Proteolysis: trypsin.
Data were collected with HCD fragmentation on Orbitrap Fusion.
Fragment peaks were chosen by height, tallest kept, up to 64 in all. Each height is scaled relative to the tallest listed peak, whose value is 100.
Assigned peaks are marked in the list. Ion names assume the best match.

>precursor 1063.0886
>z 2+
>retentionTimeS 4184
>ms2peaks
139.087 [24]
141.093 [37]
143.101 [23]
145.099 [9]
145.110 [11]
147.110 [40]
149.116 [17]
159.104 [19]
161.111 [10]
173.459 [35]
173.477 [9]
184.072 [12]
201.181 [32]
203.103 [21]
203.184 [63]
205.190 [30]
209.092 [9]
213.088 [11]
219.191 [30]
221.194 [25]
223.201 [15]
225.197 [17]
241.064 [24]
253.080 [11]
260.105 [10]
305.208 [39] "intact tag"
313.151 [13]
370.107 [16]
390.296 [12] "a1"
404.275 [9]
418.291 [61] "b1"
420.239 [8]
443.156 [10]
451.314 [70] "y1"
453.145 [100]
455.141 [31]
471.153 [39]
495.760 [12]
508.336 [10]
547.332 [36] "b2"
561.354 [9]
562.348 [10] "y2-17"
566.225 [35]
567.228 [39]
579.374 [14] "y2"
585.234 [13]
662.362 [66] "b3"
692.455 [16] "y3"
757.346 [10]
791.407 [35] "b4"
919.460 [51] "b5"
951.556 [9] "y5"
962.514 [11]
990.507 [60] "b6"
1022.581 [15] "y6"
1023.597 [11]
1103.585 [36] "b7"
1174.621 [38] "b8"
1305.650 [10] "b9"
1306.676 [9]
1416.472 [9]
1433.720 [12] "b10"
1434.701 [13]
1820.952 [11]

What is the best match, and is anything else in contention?
(+304.21)-IEDEQALAMQLQK(+304.21)
Reliability: high, 99%

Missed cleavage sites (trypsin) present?
Missed sites: 0.